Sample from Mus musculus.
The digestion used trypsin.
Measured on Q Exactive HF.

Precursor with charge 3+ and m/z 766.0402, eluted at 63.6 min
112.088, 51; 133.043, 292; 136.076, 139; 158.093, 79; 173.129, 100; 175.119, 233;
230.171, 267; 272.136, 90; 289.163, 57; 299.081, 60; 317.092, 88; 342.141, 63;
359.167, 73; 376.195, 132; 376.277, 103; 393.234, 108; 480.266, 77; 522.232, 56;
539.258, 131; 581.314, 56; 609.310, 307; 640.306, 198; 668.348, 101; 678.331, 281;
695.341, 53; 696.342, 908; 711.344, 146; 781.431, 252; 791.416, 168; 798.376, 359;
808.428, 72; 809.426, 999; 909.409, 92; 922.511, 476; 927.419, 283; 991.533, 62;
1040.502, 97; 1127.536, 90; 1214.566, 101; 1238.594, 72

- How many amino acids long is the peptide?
  Residue count: 18.

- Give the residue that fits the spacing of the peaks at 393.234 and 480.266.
  Observed difference: 87.032. Matching residue: serine (S). Residue mass: 87.032.

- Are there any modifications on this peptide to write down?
  Yes; a TMT 6/10/11-plex tag on the N-terminus and carbamidomethylation on C7.

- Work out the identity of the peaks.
    112.09 immonium R-NH3
  133.04 immonium C(cam)
  136.08 immonium Y
  158.09 y1-NH3
  175.12 y1
  230.17 whole tag
  272.14 y2-NH3
  289.16 y2
  359.17 y3-NH3
  376.20 y3
  393.23 b1
  480.27 b2
  522.23 y4-NH3
  539.26 y4
  581.31 a3
  609.31 b3
  640.31 y5
  668.35 a4
  678.33 b4-H2O
  696.34 b4
  711.34 y6
  781.43 a5
  791.42 b5-H2O
  798.38 y7
  809.43 b5
  909.41 y8-H2O
  922.51 b6
  927.42 y8
  1040.50 y9
  1127.54 y10
  1214.57 y11
  1238.59 b9-H2O

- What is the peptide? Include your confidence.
  * [+229.1629]-YSESLLC[+57.0215]SSLESATYSNR [confident, 99%]

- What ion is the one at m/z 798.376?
  mz=798.376; ion=y7; description=the last 7 residues (SATYSNR), charge 1+

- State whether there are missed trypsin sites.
  No, none.